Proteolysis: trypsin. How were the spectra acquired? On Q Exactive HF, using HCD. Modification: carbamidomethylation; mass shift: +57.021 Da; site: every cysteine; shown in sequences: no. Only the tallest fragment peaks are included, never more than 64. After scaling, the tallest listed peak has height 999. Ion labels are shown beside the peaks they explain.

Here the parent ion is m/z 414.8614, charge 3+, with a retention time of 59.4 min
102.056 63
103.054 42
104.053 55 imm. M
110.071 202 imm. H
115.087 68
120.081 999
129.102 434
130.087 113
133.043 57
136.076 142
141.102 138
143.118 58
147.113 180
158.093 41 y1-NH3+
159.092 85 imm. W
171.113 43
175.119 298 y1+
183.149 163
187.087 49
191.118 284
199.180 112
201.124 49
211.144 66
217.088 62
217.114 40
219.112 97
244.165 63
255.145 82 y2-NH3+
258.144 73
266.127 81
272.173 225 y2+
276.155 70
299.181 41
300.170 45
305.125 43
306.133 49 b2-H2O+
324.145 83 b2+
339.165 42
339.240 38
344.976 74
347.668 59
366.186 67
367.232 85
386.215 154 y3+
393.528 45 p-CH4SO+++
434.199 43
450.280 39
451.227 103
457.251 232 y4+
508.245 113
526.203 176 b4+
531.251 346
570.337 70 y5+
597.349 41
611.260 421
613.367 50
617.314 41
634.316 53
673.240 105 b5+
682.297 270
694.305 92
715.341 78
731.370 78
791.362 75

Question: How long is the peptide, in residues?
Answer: Its length is 10 residues.

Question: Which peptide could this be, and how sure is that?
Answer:
#1 HWSDM(+15.99)LANPR (confidence 0.99)

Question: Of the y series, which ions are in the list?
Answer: y1, y2, y3, y4 and y5.

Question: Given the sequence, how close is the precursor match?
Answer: The m/z calculates to 414.8610, so the error is +1.0 ppm.

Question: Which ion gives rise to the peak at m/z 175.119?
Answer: The identity of the m/z 175.119 peak is y1+: the last residue (R), charge 1+.